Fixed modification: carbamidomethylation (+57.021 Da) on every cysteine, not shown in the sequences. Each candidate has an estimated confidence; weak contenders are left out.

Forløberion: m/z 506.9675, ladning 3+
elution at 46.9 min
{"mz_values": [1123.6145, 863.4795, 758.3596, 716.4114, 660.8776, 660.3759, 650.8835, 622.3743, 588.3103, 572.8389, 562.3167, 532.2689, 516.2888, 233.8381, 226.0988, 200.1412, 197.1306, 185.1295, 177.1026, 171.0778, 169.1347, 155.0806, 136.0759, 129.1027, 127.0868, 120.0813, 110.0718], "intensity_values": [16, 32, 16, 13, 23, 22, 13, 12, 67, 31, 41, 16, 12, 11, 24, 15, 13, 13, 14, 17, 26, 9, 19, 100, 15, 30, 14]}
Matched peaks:
* 588.3103 = y5+
* 716.4114 = y6+ +K
* 863.4795 = y7+ +F
* 1123.6145 = y9+ +FI
* 562.3167 = y9++
* 660.3759 = y11++ +PV
* 200.1412 = b2+ +KA
* 622.3743 = b11++
* 120.0813 = immonium F
* 660.8776 = y11++ isotope
Peptide: KAPVFIFKPQSTR [firm, 99%]
Precursor mass error: +5.8 ppm; Cleavages seen: 6 of 12; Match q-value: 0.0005; Order not fixed by the main ion series: K1-A2, P3-V4, F5-I6, P9-S11, T12-R13

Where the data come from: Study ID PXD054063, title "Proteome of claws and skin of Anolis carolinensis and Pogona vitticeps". The study's record names Anolis carolinensis and Pogona vitticeps. Conditions of this sample: material: back skin. Proteins were cut into peptides with trypsin. Setup: Orbitrap Exploris 480, HCD.